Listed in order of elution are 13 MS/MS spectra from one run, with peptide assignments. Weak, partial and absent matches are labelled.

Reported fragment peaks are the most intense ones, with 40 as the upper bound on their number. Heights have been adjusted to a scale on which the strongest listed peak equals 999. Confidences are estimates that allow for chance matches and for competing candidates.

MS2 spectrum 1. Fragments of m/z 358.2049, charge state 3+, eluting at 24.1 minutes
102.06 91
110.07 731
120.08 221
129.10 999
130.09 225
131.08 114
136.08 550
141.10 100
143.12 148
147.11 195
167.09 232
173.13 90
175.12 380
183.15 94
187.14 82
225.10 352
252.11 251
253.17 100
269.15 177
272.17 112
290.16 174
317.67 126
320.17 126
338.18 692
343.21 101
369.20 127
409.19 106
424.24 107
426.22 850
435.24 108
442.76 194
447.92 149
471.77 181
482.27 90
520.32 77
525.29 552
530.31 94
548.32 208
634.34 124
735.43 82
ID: HSLPLVGH[Carbamidomethyl]R
Est. probability: 0.90
Close rivals: n/a
Calculated monoisotopic mass: 1071.5938 Da; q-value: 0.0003; Protein match: Protein disulfide-isomerase (PDIA4, F6WGL8); Position in protein: 995-1003; Order taken from the database: H1-S2
Identified fragments:
175.12,y1+
369.20,y2+
426.22,y3+
525.29,y4+
735.43,y6+
225.10,b2+
338.18,b3+
435.24,b4+
548.32,b5+
409.19,y3-NH3+
320.17,b3-H2O+
530.31,b5-H2O+
520.32,a5+
252.11,internal GH[Carbamidomethyl]
110.07,imm(H)

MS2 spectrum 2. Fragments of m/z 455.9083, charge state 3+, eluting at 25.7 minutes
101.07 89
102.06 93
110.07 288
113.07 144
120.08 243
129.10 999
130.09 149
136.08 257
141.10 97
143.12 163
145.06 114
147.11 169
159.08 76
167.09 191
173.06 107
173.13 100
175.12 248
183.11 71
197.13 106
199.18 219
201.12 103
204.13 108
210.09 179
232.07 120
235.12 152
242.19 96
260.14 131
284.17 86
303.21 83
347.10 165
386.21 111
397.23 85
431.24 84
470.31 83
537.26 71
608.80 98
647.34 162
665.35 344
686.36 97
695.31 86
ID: [Formyl]-NGM[Oxidation]ILKPHFHK
Est. probability: 0.90
Close rivals: n/a
Calculated monoisotopic mass: 1364.7023 Da; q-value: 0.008; Protein match: Large ribosomal subunit protein eL13 (RPL13, A0A9L0SII4); Position in protein: 6-16; Order taken from the database: N1-M3, P7-H8
Identified fragments:
147.11,y1+
284.17,y2+
431.24,y3+
665.35,y5+
397.23,y6++
347.10,b3+
129.10,y1-H2O+
130.09,y1-NH3+
110.07,imm(H)
120.08,imm(F)

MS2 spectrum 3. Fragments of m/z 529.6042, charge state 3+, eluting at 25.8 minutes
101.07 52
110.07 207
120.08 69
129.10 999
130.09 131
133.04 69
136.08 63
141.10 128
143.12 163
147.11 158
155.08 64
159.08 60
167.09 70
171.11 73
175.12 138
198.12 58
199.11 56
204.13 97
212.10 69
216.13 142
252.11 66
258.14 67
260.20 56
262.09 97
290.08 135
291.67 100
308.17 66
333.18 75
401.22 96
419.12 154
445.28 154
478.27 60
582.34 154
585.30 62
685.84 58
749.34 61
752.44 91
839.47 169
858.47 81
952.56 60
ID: SKC[Carbamidomethyl]EELSGLHGQLK as its M+1 isotope
Est. probability: 0.99
Close rivals: n/a
Calculated monoisotopic mass: 1584.7930 Da; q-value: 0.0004; Protein match: Ribosome-binding protein 1 (RRBP1, F7D6P8); Position in protein: 952-965; Order taken from the database: S1-K2, C3-E5, G8-L9, G11-Q12
Identified fragments:
147.11,y1+
260.20,y2+
445.28,y4+
582.34,y5+
291.67,y5++
752.44,y7+
839.47,y8+
952.56,y9+
685.84,y12++
216.13,b2+
129.10,y1-H2O+
130.09,y1-NH3+
198.12,b2-H2O+
199.11,b2-NH3+
258.14,internal LSG
308.17,internal GLH
419.12,internal C[Carbamidomethyl]EE
101.07,imm(Q)
110.07,imm(H)
133.04,imm(C(cam))

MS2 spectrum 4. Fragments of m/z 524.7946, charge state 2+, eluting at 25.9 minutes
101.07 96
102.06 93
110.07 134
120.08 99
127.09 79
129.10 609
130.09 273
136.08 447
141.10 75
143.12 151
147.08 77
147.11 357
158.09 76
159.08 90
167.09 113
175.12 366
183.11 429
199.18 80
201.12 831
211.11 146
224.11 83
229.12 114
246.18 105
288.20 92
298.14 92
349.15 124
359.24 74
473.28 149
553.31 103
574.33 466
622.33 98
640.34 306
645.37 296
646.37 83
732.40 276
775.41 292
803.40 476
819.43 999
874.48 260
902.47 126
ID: RPLE[Carbamidomethyl]SYVK
Est. probability: 0.50
Close rivals: [Carbamidomethyl]-RPLESYVK (0.15)
Localization is not certain.
Identified fragments, taking the likeliest candidate:
147.11,y1+
246.18,y2+
553.31,b4+
640.34,b5+
803.40,b6+
902.47,b7+
129.10,y1-H2O+
130.09,y1-NH3+
622.33,b5-H2O+
775.41,a6+
874.48,a7+
136.08,imm(Y)

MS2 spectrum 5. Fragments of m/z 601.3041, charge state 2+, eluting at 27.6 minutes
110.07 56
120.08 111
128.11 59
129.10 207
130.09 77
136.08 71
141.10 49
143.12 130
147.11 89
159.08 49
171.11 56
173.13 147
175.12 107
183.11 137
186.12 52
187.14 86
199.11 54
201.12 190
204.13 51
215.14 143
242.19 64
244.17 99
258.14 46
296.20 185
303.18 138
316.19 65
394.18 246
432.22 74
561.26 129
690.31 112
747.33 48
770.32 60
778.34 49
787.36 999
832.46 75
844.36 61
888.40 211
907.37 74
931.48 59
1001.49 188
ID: VTLTPEEE[Carbamidomethyl]AR
Est. probability: 0.50
Close rivals: n/a
Identified fragments:
175.12,y1+
432.22,y3+
561.26,y4+
690.31,y5+
787.36,y6+
394.18,y6++
888.40,y7+
1001.49,y8+
201.12,b2+
770.32,y6-NH3+
183.11,b2-H2O+
296.20,b3-H2O+
173.13,a2+
171.11,internal TP-CO
187.14,internal TL-CO
199.11,internal TP
215.14,internal TL
316.19,internal TLT

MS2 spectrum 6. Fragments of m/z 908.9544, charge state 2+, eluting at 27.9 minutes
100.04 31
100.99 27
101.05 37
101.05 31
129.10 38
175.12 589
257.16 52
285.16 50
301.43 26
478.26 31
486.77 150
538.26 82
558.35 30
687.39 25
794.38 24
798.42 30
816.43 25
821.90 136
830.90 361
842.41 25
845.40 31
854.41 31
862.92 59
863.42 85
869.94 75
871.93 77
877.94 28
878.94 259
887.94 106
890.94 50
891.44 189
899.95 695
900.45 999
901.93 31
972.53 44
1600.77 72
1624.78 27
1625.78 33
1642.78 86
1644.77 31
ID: [Carbamidomethyl]-NLGFSPGDREENIRR
Est. probability: 0.35
Close rivals: n/a
Identified fragments:
175.12,y1+
558.35,y4+
687.39,y5+
816.43,y6+
972.53,y7+
486.77,y7++
285.16,b2+
1642.78,b14+
821.90,b14++
798.42,y6-H2O+
478.26,y7-NH3++
1624.78,b14-H2O+
1625.78,b14-NH3+
257.16,a2+
899.95,precursor-H2O++
900.45,precursor-NH3++

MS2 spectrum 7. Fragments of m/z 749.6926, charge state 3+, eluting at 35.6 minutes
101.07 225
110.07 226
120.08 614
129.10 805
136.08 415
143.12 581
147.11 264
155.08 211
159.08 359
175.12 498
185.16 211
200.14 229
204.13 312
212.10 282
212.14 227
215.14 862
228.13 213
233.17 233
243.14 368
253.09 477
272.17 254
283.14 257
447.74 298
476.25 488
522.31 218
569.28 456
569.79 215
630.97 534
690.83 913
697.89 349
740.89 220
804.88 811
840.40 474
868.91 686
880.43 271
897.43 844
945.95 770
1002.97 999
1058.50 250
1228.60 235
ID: LEGGPGGALDGADADTRD[Carbamidomethyl]LFSR
Est. probability: 0.20
Close rivals: LEGGPGGALDGADAD[Carbamidomethyl]TRDLFSR (0.15)
Localization is not certain.
Identified fragments, taking the likeliest candidate:
175.12,y1+
522.31,y4+
476.25,y7++
569.28,y9++
690.83,y12++
804.88,y14++
840.40,y15++
868.91,y16++
897.43,y17++
945.95,y18++
1002.97,y20++
1058.50,y21-H2O++
215.14,a2+
155.08,internal GP
212.10,internal GGP
283.14,internal PGGA
120.08,imm(F)

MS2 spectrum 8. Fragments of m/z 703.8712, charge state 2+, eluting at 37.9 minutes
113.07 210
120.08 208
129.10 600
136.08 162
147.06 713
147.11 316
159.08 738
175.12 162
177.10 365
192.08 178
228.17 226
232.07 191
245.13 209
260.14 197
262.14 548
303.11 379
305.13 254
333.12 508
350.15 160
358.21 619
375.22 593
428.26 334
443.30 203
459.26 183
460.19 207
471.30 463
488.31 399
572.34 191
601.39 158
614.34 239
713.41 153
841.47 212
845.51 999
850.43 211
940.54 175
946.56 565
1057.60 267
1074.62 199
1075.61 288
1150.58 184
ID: [Carbamyl]-TGMQTPFLIIDK
Est. probability: 0.60
Close rivals: n/a
Identified fragments:
147.11,y1+
262.14,y2+
375.22,y3+
488.31,y4+
601.39,y5+
845.51,y7+
946.56,y8+
1074.62,y9+
333.12,b3+
129.10,y1-H2O+
1057.60,y9-NH3+
305.13,a3+
358.21,internal PFL
459.26,internal TPFL
471.30,internal PFLI
120.08,imm(F)

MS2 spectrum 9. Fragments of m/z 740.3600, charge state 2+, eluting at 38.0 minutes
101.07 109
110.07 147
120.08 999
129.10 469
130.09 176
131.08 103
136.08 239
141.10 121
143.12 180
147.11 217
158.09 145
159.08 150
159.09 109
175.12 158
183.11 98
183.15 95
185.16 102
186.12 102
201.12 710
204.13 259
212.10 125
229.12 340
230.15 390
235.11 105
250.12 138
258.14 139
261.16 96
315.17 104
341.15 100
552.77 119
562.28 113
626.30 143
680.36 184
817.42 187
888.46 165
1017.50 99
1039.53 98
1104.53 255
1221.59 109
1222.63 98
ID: DLFSEAHSE[Carbamidomethyl]FLK
Est. probability: 0.65
Close rivals: n/a
Identified fragments:
147.11,y1+
680.36,y5+
817.42,y6+
888.46,y7+
1017.50,y8+
1104.53,y9+
552.77,y9++
626.30,y10++
229.12,b2+
129.10,y1-H2O+
130.09,y1-NH3+
201.12,a2+
235.11,internal FS
261.16,internal LF
110.07,imm(H)
120.08,imm(F)

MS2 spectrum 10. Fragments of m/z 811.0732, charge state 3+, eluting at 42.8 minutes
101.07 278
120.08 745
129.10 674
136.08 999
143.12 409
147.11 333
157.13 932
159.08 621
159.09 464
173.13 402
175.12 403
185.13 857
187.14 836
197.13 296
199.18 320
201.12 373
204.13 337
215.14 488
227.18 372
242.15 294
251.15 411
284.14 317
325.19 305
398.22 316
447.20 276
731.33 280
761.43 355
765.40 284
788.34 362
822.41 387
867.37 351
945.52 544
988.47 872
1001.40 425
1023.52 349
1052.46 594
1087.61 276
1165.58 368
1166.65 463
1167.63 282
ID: ALLSAPWYLNHITYGPD[Carbamidomethyl]WEK
Est. probability: 0.20
Close rivals: ALLSAPWYLNHITYGPDWE[Carbamidomethyl]K (0.20)
Localization is not certain.
Identified fragments, taking the likeliest candidate:
147.11,y1+
731.33,y5+
788.34,y6+
1052.46,y8+
988.47,y15++
185.13,b2+
129.10,y1-H2O+
157.13,a2+
136.08,imm(Y)
159.09,imm(W)

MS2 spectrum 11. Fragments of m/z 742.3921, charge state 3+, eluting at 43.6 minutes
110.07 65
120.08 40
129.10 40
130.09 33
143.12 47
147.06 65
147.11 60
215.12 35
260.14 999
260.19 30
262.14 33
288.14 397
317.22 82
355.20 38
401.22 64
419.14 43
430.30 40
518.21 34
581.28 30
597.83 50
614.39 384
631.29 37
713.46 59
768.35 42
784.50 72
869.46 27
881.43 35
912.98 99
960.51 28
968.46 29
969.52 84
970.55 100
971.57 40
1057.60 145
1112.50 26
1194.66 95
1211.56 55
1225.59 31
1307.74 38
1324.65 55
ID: [Carbamyl]-MLISSEDVLHSWAVPSLGLK
Est. probability: 0.85
Close rivals: n/a
Calculated monoisotopic mass: 2224.1562 Da; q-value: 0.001; Order taken from the database: M1-L2, S5-V8, S11-W12, P15-S16
Identified fragments:
147.11,y1+
260.19,y2+
317.22,y3+
430.30,y4+
614.39,y6+
713.46,y7+
784.50,y8+
1057.60,y10+
1194.66,y11+
597.83,y11++
1307.74,y12+
869.46,y16++
912.98,y17++
969.52,y18++
288.14,b2+
401.22,b3+
129.10,y1-H2O+
130.09,y1-NH3+
960.51,y18-H2O++
147.06,a1+
260.14,a2+
355.20,internal AVPS
419.14,internal SSED
110.07,imm(H)

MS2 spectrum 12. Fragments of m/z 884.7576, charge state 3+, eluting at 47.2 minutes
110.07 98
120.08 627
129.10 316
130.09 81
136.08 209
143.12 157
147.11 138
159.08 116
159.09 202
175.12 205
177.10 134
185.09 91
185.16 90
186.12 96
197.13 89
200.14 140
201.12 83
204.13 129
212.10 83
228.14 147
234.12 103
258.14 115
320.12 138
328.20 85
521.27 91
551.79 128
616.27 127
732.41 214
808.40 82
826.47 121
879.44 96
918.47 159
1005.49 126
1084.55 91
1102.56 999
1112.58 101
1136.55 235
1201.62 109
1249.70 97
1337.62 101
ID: QTEWAPDFGPSSFVPSWGATVTGAR as its M+1 isotope
Est. probability: 0.90
Close rivals: n/a
Calculated monoisotopic mass: 2650.2452 Da; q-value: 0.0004; Protein match: Formimidoyltransferase-cyclodeaminase (FTCD, A0A9L0R6P5); Position in protein: 155-179; Order taken from the database: Q1-A5, P6-F13, G18-A24
Identified fragments:
175.12,y1+
732.41,y8+
918.47,y9+
1005.49,y10+
1102.56,y11+
551.79,y11++
1201.62,y12+
616.27,b5+
1084.55,y11-H2O+
212.10,b2-H2O+
159.08,internal TG
185.09,internal PS
197.13,internal VP
201.12,internal TV
258.14,internal VTG
320.12,internal DFG
120.08,imm(F)
159.09,imm(W)

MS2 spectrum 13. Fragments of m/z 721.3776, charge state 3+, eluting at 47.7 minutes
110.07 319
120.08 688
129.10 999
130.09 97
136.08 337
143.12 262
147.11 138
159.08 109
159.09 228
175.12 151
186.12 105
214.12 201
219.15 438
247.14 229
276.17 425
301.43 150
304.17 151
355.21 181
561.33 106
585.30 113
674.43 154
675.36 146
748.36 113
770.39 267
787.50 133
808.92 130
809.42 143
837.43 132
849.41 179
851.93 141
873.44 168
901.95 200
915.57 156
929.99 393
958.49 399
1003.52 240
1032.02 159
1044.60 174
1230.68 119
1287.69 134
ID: VFLENVIRD[Carbamidomethyl]AVTYTEHAK
Est. probability: 0.25
Close rivals: [Carbamidomethyl]-VFLENVIRDAVTYTEHAK (0.20); VFLE[Carbamidomethyl]NVIRDAVTYTEHAK (0.15)
Localization is not certain.
Identified fragments, taking the likeliest candidate:
147.11,y1+
355.21,y3+
585.30,y5+
748.36,y6+
849.41,y7+
837.43,y14++
901.95,y15++
958.49,y16++
1032.02,y17++
247.14,b2+
129.10,y1-H2O+
130.09,y1-NH3+
219.15,a2+
186.12,internal NV-CO
214.12,internal NV
110.07,imm(H)
120.08,imm(F)
136.08,imm(Y)

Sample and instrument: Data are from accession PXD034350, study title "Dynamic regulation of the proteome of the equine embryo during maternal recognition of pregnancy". Species of origin: Equus caballus. Embryo samples concentrated on 10K Amicon filters, short SDS-PAGE, in-gel reduction, alkylation, LysC and trypsin digestion; nano-LC on a 50 cm C18 EasySpray column coupled to a Q Exactive HF-X, data-dependent acquisition, MaxQuant analysis. The sample: material: embryo (conceptus). The protease used was trypsin. The fragments were produced by HCD.